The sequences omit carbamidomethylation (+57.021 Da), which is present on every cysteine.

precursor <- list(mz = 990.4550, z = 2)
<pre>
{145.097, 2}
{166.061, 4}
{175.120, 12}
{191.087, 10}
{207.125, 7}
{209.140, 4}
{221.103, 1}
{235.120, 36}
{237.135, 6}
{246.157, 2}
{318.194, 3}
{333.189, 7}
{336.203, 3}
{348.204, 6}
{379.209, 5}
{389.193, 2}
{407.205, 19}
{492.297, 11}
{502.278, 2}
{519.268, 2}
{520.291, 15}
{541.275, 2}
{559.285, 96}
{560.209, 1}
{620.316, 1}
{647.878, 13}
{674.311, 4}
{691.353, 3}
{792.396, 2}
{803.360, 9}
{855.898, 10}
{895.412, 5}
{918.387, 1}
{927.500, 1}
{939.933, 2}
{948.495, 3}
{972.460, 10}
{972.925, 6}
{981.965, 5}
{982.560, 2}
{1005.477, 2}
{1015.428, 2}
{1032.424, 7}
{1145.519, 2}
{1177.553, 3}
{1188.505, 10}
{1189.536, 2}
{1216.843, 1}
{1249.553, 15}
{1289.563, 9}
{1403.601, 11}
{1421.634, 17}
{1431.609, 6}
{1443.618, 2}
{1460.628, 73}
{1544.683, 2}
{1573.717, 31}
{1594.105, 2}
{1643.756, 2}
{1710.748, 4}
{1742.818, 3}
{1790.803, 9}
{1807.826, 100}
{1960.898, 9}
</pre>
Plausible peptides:
  TAPHIGNTGVNDEDPESAR - confident, 99%
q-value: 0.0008; Protein: Carbamoyl phosphate synthase small chain (carA3, A0ABY3ZBT9); Location: 69-87; Species: Streptomyces rimosus; Measured neutral mass: 1978.895 Da; Residues whose order the peaks leave open: G9-V10, P15-E16
Labelled peaks: a2 (145.097); y1 (175.120); internal PH-CO (207.125); internal PH (235.120); y2 (246.157); y3 (333.189); internal PHI (348.204); a4 (379.209); b4-H2O (389.193); b4 (407.205); a5 (492.297); b5-H2O (502.278); internal PHIGN (519.268); b5 (520.291); y5-H2O (541.275); y5 (559.285); internal PHIGNT (620.316); y6 (674.311); b7 (691.353); b8 (792.396); y7 (803.360); y16++ (855.898); y17-H2O++ (895.412); y8 (918.387); y18++ (939.933); b10 (948.495); y9 (1032.424); b12 (1177.553); y11 (1188.505); y12 (1289.563); y13 (1403.601); b14 (1421.634); y14 (1460.628); y15 (1573.717); y17-NH3 (1790.803); y17 (1807.826)

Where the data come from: Biological source: Streptomyces rimosus subsp. rimosus. Sample conditions: material: cells. The peptides result from digestion with trypsin. Data acquired on Q Exactive HF. Fragment m/z values are singly charged equivalents where a charge could be assigned, and as recorded otherwise.